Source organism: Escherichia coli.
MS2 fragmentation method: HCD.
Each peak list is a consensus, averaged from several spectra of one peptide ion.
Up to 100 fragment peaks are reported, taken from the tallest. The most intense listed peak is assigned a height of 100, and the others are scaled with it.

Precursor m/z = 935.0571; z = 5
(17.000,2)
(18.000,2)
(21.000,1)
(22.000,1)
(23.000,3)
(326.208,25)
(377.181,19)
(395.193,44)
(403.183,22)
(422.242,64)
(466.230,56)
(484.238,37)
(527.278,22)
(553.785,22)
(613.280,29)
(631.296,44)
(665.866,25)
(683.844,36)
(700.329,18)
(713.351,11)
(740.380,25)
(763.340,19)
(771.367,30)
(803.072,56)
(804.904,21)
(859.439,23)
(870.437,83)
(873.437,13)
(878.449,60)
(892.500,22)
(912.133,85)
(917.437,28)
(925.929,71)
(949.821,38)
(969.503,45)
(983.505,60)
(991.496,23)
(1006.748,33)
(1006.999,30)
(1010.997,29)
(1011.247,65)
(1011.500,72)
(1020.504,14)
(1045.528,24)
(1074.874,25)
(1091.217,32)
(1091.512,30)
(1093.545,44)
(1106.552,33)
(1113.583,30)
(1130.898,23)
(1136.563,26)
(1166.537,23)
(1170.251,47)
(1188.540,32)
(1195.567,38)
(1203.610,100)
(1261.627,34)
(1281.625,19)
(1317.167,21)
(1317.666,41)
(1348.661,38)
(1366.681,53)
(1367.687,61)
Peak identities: y4 422.24 | y6 700.33 | y7 771.37 | y8 870.44 | y9 969.50 | y10 1106.55 | y10^2+ 553.79 | y12 1366.68 | y12^2+ 683.84 | y13^2+ 740.38 | y14^2+ 804.90 | y21^2+ 1203.61 | y23^3+ 859.44 | y24^2+ 1317.17 | y24^3+ 878.45 | y25^2+ 1367.69 | y25^3+ 912.13 | y26^3+ 949.82 | y28^3+ 1045.53 | y30^3+ 1093.55 | b6 631.30 | y7-H2O^2+ 377.18 | y12-H2O 1348.66 | b5-H2O 484.24 | b6-H2O 613.28 | int TTAE 403.18 | int PYSWTQ 763.34 | y24^2+ iso1 1317.67
Assignment: EVTTAEPYSWTQGSWTLTGGLPEAKKEDELPYHVVAYDFGAK (0.90)
Mods: none | Calculated monoisotopic mass: 4670.2493 Da | Explained intensity: 51% | Residues whose order the peaks leave open: E1-E6, P7-Q12, G13-S14, W15-T16, G20-L21, P22-D28, P31-Y32, Y37-D38, F39-K42